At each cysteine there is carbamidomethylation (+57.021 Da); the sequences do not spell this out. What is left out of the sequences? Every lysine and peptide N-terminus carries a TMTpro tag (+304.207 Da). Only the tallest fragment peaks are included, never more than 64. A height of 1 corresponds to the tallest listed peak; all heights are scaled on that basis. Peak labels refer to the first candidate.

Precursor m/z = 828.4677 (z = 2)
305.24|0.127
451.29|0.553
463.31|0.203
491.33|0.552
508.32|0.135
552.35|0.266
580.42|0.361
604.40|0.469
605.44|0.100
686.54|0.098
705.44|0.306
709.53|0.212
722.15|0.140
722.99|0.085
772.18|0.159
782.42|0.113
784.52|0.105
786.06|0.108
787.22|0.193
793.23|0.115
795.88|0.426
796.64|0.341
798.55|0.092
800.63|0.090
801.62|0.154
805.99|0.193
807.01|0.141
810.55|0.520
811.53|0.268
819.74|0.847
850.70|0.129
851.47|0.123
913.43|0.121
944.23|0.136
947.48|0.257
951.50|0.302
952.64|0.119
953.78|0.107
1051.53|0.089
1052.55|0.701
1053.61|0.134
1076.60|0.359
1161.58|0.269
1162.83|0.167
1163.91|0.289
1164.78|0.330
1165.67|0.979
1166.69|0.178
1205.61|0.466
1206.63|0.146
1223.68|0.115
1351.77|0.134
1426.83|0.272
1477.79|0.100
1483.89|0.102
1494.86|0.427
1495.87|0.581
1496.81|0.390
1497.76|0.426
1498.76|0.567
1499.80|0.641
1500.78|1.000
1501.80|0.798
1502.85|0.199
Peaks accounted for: {"451.29": "y1", "580.42": "y2", "709.53": "y3", "951.50": "y5", "1052.55": "y6", "1165.67": "y7", "491.33": "b1", "604.40": "b2", "705.44": "b3", "947.48": "b5", "1076.60": "b6", "1205.61": "b7", "463.31": "a1", "819.74": "p-H2O++", "605.44": "b2 isotope", "952.64": "y5 isotope", "1053.61": "y6 isotope", "1166.69": "y7 isotope", "1206.63": "b7 isotope"}
Peptide matches:
1. WLTNQEEK [almost certain, 99%]
Mods: only the fixed ones
Mass error: +2.0 ppm
Cleavages seen: 6 of 7
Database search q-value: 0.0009
Protein: Nesprin-2 (SYNE2, Q8WXH0)
Position in protein: 1958-1965
Taxon: Homo sapiens

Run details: Source species: Homo sapiens. Experimental condition: material: retina (macular punch inferior to fovea); mixed in multiplex: post-mortem interval 12 h and 18 h, 7 donors; fraction: high pH fraction 30% acetonitrile. Enzyme: trypsin. Spectra from Orbitrap Eclipse, fragmentation method CID. MS2 resolution: low (0.5 m/z tolerance).